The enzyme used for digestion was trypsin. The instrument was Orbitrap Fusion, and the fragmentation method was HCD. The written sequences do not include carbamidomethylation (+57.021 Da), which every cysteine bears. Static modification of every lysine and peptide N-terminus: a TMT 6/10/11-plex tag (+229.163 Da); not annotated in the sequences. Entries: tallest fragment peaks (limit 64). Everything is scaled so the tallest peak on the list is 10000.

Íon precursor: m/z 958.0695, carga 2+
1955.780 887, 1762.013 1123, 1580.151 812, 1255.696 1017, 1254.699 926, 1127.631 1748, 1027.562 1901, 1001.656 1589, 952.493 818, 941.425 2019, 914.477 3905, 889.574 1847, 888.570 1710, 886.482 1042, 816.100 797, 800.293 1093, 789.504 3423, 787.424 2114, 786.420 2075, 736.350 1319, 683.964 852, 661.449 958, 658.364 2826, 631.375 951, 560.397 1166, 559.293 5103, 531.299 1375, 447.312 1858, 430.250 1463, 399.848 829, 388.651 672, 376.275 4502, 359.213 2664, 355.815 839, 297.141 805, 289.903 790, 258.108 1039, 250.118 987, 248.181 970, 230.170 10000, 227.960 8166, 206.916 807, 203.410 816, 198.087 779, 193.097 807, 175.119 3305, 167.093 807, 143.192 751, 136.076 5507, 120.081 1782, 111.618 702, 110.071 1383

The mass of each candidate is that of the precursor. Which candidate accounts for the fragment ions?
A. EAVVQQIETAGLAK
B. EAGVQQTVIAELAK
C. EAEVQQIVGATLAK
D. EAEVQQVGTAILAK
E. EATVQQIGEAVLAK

C, which is EAEVQQIVGATLAK. Matches among the b and y ions: 6 for A, 5 for B, 15 for C, 10 for D and 7 for E.

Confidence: 0.99
Interpreted peaks: 376.275 y1, 447.312 y2, 560.397 y3, 661.449 y4, 789.504 y6, 888.570 y7, 1001.656 y8, 359.213 b1, 430.250 b2, 559.293 b3, 658.364 b4, 786.420 b5, 914.477 b6, 1027.562 b7, 1254.699 b10, 531.299 a3, 886.482 a6, 230.170 whole tag, 787.424 b5 iso1, 889.574 y7 iso1, 1255.696 b10 iso1